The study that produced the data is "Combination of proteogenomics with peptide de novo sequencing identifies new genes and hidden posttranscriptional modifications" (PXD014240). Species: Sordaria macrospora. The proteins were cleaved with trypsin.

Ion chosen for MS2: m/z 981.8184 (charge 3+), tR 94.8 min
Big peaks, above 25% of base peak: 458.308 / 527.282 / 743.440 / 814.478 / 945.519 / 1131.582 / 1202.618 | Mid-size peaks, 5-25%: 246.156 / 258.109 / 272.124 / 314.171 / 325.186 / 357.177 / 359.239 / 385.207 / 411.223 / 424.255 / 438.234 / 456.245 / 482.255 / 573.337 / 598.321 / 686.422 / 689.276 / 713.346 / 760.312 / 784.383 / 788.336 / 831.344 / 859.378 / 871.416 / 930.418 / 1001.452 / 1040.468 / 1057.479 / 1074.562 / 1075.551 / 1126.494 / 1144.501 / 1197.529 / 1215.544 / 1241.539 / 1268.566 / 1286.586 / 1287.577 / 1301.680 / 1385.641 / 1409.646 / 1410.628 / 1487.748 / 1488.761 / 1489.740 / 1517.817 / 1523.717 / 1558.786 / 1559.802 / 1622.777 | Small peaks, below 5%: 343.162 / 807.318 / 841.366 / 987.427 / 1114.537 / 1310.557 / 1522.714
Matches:
* AAELAAADASGESAAVAGEVAGEMAGLDVLAR (firm, 99%)
PTMs: none | Elemental formula: C122H203N35O47S | Matched intensity: 76% | Bonds covered: 26 of 31 | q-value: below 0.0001 | Taxon: Sordaria macrospora
What each peak is:
* 246.156 = y2
* 359.239 = y3
* 458.308 = y4
* 573.337 = y5
* 686.422 = y6
* 743.440 = y7
* 814.478 = y8
* 945.519 = y9
* 1074.562 = y10
* 1131.582 = y11
* 1202.618 = y12
* 1301.680 = y13
* 1487.748 = y15
* 1558.786 = y16
* 272.124 = b3
* 385.207 = b4
* 456.245 = b5
* 527.282 = b6
* 598.321 = b7
* 713.346 = b8
* 784.383 = b9
* 871.416 = b10
* 1057.479 = b12
* 1144.501 = b13
* 1215.544 = b14
* 1286.586 = b15
* 1385.641 = b16
* 438.234 = b5-H2O
* 1126.494 = b13-H2O
* 1197.529 = b14-H2O
* 1268.566 = b15-H2O
* 258.109 = internal-AAD
* 314.171 = internal-AEL
* 357.177 = internal-VAGE